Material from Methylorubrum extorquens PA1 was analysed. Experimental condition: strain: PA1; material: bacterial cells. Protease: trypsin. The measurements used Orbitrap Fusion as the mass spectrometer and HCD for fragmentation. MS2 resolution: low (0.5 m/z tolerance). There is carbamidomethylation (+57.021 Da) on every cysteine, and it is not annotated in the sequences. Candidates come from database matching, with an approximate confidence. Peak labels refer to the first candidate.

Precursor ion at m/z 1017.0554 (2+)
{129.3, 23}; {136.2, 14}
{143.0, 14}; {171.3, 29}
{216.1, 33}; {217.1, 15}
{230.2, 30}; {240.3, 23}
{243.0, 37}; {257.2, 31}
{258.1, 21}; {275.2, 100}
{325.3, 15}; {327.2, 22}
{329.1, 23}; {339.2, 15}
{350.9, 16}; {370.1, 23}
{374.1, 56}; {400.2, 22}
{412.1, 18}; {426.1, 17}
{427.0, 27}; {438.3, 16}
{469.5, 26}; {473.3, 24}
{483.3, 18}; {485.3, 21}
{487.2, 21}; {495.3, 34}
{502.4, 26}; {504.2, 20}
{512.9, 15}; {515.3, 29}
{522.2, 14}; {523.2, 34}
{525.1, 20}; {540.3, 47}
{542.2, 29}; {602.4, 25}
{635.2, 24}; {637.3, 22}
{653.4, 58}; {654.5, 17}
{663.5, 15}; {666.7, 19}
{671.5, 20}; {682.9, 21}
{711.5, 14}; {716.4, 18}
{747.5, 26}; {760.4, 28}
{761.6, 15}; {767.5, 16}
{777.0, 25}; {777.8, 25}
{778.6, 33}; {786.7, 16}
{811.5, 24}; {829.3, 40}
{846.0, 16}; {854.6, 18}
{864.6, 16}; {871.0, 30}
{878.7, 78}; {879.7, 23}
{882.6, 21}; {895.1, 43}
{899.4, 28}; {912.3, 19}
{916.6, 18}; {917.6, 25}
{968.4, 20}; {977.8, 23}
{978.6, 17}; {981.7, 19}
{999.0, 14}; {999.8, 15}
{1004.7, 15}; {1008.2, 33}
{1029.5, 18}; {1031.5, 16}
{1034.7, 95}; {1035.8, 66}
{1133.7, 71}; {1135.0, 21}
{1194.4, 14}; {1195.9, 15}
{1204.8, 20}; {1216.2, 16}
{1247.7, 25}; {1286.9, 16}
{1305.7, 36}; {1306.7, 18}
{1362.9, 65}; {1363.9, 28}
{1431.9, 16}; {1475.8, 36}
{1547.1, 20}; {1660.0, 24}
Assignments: 275.2 y2, 374.1 y3, 502.4 y4, 878.7 y7, 977.8 y8, 1034.7 y9, 1133.7 y10, 1204.8 y11, 1305.7 y12, 1362.9 y13, 1475.8 y14, 1547.1 y15, 171.3 b2, 487.2 b5, 671.5 b7, 829.3 b9, 1660.0 b17, 257.2 y2-H2O, 485.3 y4-NH3, 240.3 b3-H2O, 540.3 b6-H2O, 711.5 b8-NH3, 811.5 b9-H2O, 882.6 b10-H2O, 981.7 b11-H2O, 143.0 a2, 230.2 a3, 653.4 b7-H2O or y12++, 1008.2 parent-H2O++, 879.7 y7 13C, 978.6 y8 13C, 1035.8 y9 13C, 1306.7 y12 13C, 1363.9 y13 13C
Best hit: GLSQTALGTAVGVTFQQVQK
Confidence: high, 99%
Next best: none
PTMs: none | Molecular formula: C89H149N25O29 | Calculated monoisotopic mass: 2032.0953 Da | Precursor mass error: +0.5 ppm | Explained intensity: 47% | Bonds covered: 13 of 19 | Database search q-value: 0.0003 | Source protein: Transcriptional regulator (BK022_06185, A0A1S1P7Y4) | Position in protein: 25-44 | Protein's organism: Methylorubrum extorquens